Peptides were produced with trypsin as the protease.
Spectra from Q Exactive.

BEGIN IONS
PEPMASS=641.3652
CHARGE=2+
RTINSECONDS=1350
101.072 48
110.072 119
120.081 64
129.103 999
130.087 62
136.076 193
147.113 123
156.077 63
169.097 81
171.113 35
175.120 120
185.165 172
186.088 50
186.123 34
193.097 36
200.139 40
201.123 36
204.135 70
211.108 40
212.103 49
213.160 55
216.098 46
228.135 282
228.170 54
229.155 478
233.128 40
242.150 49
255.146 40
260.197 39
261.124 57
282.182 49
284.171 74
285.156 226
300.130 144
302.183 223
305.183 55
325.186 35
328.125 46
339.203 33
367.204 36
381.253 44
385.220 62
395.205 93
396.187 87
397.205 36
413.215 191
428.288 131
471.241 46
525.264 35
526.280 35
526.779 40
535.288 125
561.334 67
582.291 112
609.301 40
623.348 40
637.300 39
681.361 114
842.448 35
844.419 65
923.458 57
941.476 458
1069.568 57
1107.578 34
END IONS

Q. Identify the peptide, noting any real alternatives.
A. LVKPYVGGYTGK (confidence 0.99)

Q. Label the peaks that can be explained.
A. 147.113 -> y1 | 204.135 -> y2 | 305.183 -> y3 | 525.264 -> y5 | 582.291 -> y6 | 681.361 -> y7 | 844.419 -> y8 | 941.476 -> y9 | 471.241 -> y9^2 | 1069.568 -> y10 | 535.288 -> y10^2 | 213.160 -> b2 | 129.103 -> y1-H2O | 130.087 -> y1-NH3 | 186.123 -> y2-H2O | 923.458 -> y9-H2O | 526.280 -> y10-H2O^2 | 526.779 -> y10-NH3^2 | 185.165 -> a2 | 637.300 -> int. PYVGGY | 136.076 -> Imm-Y

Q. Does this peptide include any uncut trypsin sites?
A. The peptide contains none.